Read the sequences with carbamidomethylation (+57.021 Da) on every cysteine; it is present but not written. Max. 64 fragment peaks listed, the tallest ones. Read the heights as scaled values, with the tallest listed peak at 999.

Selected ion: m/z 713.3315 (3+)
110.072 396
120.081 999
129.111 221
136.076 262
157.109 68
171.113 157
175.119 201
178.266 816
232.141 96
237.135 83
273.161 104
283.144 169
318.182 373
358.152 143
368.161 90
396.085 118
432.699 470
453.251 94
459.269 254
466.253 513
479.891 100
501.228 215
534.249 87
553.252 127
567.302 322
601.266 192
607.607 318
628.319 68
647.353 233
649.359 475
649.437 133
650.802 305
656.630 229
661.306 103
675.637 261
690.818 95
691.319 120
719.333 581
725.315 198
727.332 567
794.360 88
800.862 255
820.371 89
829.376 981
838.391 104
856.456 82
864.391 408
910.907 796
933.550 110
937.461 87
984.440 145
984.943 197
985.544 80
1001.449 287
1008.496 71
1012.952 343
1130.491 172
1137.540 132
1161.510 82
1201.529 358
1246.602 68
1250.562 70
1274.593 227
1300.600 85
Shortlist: {"LGFYGYHVAEHHCTPHGR": "99%"}
Modified residues: only the fixed ones
Molecular formula: C96H132N30O25S
Share of listed intensity explained: 74%
Bonds covered: 16 of 17
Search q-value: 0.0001
Protein: Probable luciferase protein (RHE_PD00319, Q8KIL4)
Protein positions: 41-58
Protein's organism: Rhizobium etli
Precursor neutral mass: 2136.973 Da
Fragment assignments: {"y1": 175.119, "y2": 232.141, "y4": 466.253, "y5": 567.302, "y6": 727.332, "y7": 864.391, "y7++": 432.699, "y8": 1001.449, "y8++": 501.228, "y9": 1130.491, "y10": 1201.529, "y10++": 601.266, "y11": 1300.600, "y11++": 650.802, "y12++": 719.333, "y13++": 800.862, "y14++": 829.376, "y15++": 910.907, "y15+++": 607.607, "y16++": 984.440, "y16+++": 656.630, "y17++": 1012.952, "y17+++": 675.637, "b2": 171.113, "b3": 318.182, "b7": 838.391, "b8": 937.461, "b9": 1008.496, "b10": 1137.540, "b11": 1274.593, "y1-H2O": 157.109, "a11": 1246.602, "int HV": 237.135, "int GYH": 358.152, "int GFY": 368.161, "Imm-H": 110.072, "Imm-F": 120.081, "Imm-Y": 136.076, "y16++ 13C": 984.943}

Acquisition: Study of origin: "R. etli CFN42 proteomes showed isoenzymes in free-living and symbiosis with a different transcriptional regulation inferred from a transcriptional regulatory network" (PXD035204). The sample is from Rhizobium etli CFN 42. Recorded for this sample: strain: CFN42; material: free-living cells; setting: free-living culture; time: 6 h growth; medium: minimal medium with ammonium chloride and succinate. The digesting enzyme was trypsin. Fragmentation: HCD; instrument: LTQ.